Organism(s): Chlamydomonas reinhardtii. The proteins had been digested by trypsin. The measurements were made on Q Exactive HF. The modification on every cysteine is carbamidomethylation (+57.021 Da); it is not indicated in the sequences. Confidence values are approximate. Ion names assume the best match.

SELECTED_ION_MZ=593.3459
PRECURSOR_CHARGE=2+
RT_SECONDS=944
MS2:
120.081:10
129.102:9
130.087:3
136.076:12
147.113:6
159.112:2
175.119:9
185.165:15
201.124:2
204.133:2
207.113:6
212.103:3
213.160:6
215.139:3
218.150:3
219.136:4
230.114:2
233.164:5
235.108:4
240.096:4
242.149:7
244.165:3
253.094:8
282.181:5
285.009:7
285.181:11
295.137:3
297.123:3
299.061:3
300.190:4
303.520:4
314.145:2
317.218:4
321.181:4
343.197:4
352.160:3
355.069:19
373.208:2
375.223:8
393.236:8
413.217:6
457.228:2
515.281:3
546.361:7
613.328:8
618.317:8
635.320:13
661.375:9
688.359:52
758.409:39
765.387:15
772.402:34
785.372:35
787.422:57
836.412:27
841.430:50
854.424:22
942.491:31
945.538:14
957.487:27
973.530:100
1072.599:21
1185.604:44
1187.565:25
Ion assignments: 147.113 (y1 +K), 375.223 (y3 +VE), 688.359 (y6 +GQQ), 787.422 (y7 +V), 973.530 (y9 +SV), 1072.599 (y10 +V), 213.160 (b2 +IV), 300.190 (b3 +S), 129.102 (y1-H2O), 130.087 (y1-NH3), 613.328 (y5-H2O), 282.181 (b3-H2O), 185.165 (a2), 314.145 (int(GQQ)), 343.197 (int(SVVG))
Leading candidate: IVSVVGQQVEK
Estimated confidence: 0.99
Next best: none
PTMs: none
Calculated mass: 1184.6765 Da
Intensity explained: 34%
Bond coverage: 7 of 10
Residues whose order the peaks leave open: G6-Q8, V9-E10